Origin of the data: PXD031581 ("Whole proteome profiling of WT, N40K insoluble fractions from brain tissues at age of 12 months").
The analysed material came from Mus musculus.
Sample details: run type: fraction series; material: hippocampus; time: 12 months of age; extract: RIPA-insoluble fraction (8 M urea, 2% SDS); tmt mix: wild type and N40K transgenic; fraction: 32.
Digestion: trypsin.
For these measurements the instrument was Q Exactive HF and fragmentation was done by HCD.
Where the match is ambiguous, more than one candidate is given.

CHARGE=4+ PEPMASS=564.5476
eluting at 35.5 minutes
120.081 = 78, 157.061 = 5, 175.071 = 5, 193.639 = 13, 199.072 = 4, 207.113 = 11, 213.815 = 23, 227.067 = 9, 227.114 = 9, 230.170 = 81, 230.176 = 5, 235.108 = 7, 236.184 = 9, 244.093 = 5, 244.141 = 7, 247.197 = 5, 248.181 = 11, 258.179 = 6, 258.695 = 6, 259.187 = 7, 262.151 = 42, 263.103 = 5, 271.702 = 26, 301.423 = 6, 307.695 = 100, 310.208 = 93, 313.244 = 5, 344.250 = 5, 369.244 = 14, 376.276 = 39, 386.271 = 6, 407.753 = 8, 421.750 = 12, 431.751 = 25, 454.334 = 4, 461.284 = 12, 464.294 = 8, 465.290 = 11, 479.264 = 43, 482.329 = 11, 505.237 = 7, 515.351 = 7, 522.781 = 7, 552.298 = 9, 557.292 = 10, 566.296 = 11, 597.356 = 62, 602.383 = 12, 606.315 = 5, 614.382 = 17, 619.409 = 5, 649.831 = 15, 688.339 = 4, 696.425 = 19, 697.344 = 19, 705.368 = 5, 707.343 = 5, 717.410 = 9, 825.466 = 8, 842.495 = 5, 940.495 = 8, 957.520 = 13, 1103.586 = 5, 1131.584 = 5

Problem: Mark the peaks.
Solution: 307.695: b3++ | 310.208: y3++ | 230.170: intact tag | 120.081: immonium F | 597.356: b3-NH3+ | 479.264: b6++ | 376.276: y1+ | 431.751: y5++ | 697.344: b10++ | 696.425: b4-NH3+ | 614.382: b3+ | 649.831: y9++ | 957.520: b6+ | 193.639: b1++ | 421.750: b5++ | 602.383: y3-NH3+ | 207.113: SF-CO internal | 566.296: b8++ | 482.329: b2-NH3+ | 557.292: b8-H2O++ | 717.410: y4-NH3+ | 940.495: b6-NH3+ | 825.466: b5-NH3+ | 522.781: b7++ | 515.351: y2-NH3+ | 244.141: SR internal | 235.108: SF internal | 386.271: b1+ | 258.179: y2-NH3++ | 842.495: b5+ | 707.343: y10++ | 157.061: SS-H2O internal | 1103.586: a8+ | 606.315: y8++ | 175.071: SS internal | 244.093: DQ internal | 619.409: y3+ | 263.103: FD internal | 1131.584: b8+ | 688.339: b10-H2O++

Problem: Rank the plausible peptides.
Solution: (tmt)-RLDVEDSSFDQDSRK(tmt) - 0.99

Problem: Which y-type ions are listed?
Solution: y1, y3, y5, y8, y9 and y10.

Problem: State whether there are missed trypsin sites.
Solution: 2: after R1 and R14.

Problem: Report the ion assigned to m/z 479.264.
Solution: What appears at m/z 479.264 is b6++, namely the first 6 residues (RLDVED), charge 2+.